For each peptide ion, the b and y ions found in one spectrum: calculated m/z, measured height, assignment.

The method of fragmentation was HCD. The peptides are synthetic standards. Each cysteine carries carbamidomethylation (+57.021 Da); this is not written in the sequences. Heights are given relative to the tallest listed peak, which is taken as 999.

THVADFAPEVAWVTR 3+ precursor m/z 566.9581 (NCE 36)
175.119 220 y1
239.114 542 b2
276.167 154 y2
336.161 41 b6(2+)
338.182 360 b3
371.680 18 b7(2+)
375.235 332 y3
409.219 135 b4
420.206 16 b8(2+)
479.261 174 y8(2+)
524.246 444 b5
561.314 757 y4
632.352 999 y5
671.315 513 b6
731.420 878 y6
742.352 678 b7
860.462 492 y7
957.515 582 y8
968.447 152 b9
1138.553 28 b11

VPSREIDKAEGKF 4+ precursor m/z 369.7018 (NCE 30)
166.086 581 y1
276.145 31 y5(2+)
294.181 119 y2
340.192 129 y6(2+)
351.203 232 y3
397.706 37 y7(2+)
427.226 250 y11(3+)
459.577 999 y12(3+)
480.245 131 y4
551.282 331 y5
640.336 260 y11(2+)
679.377 68 y6
794.404 35 y7

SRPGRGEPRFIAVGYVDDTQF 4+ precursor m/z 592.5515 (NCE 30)
166.086 255 y1
244.140 11 b2
277.662 8 b5(2+)
294.145 46 y2
370.694 92 b7(2+)
395.193 4 y3
442.246 11 b12(3+)
475.269 26 b13(3+)
494.276 102 b14(3+)
497.270 6 b9(2+)
548.630 420 b15(3+)
581.653 323 b16(3+)
619.995 482 b17(3+)
658.338 999 b18(3+)
662.865 8 b12(2+)
692.020 208 b19(3+)
712.399 10 b13(2+)
734.707 122 b20(3+)
740.380 7 b7
740.910 49 b14(2+)
822.442 73 b15(2+)
871.976 10 b16(2+)
929.490 14 b17(2+)
987.003 20 b18(2+)